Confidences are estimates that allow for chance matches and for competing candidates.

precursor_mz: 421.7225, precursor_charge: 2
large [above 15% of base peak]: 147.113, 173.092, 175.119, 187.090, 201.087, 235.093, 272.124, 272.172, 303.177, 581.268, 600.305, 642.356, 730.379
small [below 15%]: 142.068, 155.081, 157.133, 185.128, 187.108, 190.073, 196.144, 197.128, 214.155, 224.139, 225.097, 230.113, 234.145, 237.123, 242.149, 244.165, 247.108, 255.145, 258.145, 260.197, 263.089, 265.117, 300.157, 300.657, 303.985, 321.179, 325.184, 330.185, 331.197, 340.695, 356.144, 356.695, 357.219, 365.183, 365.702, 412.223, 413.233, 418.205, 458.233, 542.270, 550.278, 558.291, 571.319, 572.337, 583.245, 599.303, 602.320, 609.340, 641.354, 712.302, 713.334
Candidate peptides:
1. AEALADPR (98%)
Molecular formula: C35H59N11O13 | Share of listed intensity explained: 34% | Bond coverage: 5 of 7 | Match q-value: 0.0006 | Stretches of unproven order: A1-E2, A5-D6
Fragment assignments: 272.172: y2 | 201.087: b2 | 173.092: a2 | 642.356: y6 | 272.124: b3 | 175.119: y1 | 571.319: y5 | 300.157: int(LAD) | 458.233: y4 | 255.145: y2-NH3

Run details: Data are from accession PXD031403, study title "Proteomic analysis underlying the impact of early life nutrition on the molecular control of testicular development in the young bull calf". Biological source: Bos taurus. Proteins were digested with trypsin. MS2 spectra: HCD, acquired on Q Exactive.